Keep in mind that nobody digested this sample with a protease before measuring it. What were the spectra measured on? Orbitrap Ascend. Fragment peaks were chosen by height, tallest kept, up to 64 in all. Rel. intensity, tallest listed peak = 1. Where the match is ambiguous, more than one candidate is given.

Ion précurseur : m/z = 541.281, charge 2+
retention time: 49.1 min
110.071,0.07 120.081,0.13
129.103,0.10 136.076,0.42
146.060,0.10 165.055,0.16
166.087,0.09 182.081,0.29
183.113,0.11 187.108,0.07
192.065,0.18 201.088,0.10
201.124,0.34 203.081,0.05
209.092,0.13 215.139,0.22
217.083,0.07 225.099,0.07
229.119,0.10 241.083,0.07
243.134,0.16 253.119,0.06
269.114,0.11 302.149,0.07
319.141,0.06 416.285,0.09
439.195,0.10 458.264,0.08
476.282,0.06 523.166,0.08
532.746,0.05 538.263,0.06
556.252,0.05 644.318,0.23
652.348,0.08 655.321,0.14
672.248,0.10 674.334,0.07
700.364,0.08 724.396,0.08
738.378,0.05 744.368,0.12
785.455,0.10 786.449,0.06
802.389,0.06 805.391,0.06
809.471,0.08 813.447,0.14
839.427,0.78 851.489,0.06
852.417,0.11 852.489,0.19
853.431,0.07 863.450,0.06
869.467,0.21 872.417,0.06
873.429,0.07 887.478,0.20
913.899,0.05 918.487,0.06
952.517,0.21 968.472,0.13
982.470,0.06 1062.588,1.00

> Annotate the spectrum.
Imm-Y (136.076), y1 (182.081), a2 (215.139), b2 (243.134), y2 (269.114), b6 (700.364), y6 (738.378), a7 (785.455), b7 (813.447), y7 (839.427), y8 (968.472)

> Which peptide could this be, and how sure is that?
IETAREISY 99%